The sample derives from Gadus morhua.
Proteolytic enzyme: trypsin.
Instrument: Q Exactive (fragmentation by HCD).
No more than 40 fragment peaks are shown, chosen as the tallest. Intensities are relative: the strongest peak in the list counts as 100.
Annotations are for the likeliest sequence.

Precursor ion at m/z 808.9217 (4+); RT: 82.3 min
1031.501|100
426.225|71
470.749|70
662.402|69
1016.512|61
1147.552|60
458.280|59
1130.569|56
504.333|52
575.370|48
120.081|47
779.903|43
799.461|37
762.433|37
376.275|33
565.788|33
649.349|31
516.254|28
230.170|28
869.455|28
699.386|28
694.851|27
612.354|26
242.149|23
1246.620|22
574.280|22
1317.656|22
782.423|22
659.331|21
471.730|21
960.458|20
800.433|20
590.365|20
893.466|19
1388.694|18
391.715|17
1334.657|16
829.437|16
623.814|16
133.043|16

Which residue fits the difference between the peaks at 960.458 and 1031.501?
A residue mass of 71.037, that of alanine (A), matches the observed gap of 71.043.

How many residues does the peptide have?
Residue count: 29.

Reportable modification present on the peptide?
Modified: yes (a TMT 6/10/11-plex tag on the N-terminus, carbamidomethylation on C7, carbamidomethylation on C23 and a TMT 6/10/11-plex tag on K29).

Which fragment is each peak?
y1 at 376.28, y3 at 504.33, y4 at 575.37, y5 at 662.40, y6 at 799.46, y8 at 1016.51, y9 at 1147.55, y9(2+) at 574.28, y10 at 1246.62, y10(2+) at 623.81, y11 at 1317.66, y11(2+) at 659.33, y12 at 1388.69, y12(2+) at 694.85, y14(2+) at 779.90, y15(2+) at 829.44, y17(2+) at 893.47, b2 at 458.28, b4 at 612.35, b5 at 699.39, b6 at 800.43, b7 at 960.46, b8 at 1031.50, b9 at 1130.57, b11 at 1334.66, b6-H2O at 782.42, int. LGA at 242.15, Imm-F at 120.08, Imm-C(cam) at 133.04, intact tag at 230.17

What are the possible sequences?
1) (+229.16)-VEPGSTC(+57.02)AVFGLGAVGLAAVMGC(+57.02)HSAGAK(+229.16), 0.99

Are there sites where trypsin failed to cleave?
No.

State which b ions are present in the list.
b2, b4, b5, b6, b7, b8, b9 and b11.

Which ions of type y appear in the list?
y1, y3, y4, y5, y6, y8, y9, y10, y11, y12, y14, y15 and y17.